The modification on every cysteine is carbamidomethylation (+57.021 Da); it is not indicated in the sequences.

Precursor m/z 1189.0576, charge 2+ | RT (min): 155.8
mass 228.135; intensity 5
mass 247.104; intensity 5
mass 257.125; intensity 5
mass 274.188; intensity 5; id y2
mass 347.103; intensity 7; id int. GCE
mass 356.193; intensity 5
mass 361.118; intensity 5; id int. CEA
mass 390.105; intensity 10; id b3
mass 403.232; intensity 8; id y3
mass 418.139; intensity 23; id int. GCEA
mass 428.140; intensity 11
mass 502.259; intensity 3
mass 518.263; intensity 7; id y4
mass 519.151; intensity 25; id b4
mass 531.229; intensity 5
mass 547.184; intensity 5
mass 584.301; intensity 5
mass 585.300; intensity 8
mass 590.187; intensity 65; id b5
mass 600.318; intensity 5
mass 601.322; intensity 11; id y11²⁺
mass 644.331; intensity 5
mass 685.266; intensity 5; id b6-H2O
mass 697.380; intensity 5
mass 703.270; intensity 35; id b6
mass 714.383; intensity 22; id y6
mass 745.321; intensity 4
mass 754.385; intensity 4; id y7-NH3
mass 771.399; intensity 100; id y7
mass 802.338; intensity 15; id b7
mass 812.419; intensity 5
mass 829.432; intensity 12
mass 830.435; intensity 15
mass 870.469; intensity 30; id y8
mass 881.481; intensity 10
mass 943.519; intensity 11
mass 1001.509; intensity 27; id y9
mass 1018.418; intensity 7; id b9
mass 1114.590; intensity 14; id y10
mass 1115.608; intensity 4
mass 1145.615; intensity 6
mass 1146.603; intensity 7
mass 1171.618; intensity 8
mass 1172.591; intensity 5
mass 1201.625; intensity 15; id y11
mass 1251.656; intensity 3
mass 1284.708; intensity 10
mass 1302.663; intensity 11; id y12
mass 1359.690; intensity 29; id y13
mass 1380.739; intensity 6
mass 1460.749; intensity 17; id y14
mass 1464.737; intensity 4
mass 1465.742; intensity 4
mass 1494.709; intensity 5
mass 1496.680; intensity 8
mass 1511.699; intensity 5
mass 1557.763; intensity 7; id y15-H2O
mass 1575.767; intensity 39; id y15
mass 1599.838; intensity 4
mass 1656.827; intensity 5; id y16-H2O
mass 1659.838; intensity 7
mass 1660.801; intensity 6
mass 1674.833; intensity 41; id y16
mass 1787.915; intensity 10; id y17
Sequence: [Carbamyl]-EGCEAIVDTGTSLMVGPVDEVR
Confidence: confident
Other possibilities: none
Modified residues: carbamylation on the N-terminus
Explained intensity: 73%
Protein: Cathepsin D (CTSD, P07339)
Position in protein: 288-309
Measured neutral mass: 2376.101 Da

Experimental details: Source organism: Homo sapiens. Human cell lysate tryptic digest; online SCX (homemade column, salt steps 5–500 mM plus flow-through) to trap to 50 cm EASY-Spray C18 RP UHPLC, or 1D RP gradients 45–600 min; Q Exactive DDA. Sample conditions: run type: fraction series; material: cell lysate tryptic digest; method: 2D SCX-RP UHPLC-MS/MS, long gradients; fraction: SCX flow-through. Enzyme: trypsin. Dissociation method: HCD.